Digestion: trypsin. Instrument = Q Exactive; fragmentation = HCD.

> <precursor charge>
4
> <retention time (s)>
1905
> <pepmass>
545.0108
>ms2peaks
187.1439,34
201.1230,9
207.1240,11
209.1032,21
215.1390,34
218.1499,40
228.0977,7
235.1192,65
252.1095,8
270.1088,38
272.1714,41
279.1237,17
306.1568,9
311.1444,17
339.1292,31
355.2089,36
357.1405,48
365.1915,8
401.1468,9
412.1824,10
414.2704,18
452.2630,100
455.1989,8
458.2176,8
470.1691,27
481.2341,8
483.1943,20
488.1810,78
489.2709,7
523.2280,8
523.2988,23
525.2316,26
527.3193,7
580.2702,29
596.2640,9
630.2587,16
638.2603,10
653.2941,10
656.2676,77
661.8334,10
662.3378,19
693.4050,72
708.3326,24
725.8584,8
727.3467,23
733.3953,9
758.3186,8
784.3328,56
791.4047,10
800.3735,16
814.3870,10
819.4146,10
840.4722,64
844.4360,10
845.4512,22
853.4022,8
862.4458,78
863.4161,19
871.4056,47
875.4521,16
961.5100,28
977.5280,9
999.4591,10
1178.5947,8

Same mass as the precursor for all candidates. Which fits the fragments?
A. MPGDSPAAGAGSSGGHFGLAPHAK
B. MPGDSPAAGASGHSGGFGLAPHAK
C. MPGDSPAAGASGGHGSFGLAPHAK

Choose A, MPGDSPAAGAGSSGGHFGLAPHAK. Tally of matched b and y ions: 15 for A, 13 for B and 13 for C.

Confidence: very high, 98%
Assignments:
452.2630,y4
488.1810,b5
656.2676,b7
693.4050,y7
235.1192,internal PH
840.4722,y8
784.3328,b9
357.1405,internal PGDS
218.1499,y2
270.1088,internal PGD
355.2089,y3
470.1691,b5-H2O
525.2316,internal PGDSPA
523.2988,y5
209.1032,internal HA
207.1240,internal PH-CO
661.8334,y14²⁺
638.2603,b7-H2O
977.5280,y9
201.1230,y2-NH3
401.1468,b4
306.1568,internal APH
252.1095,internal GGH
725.8584,y16²⁺
1178.5947,y12
489.2709,y9²⁺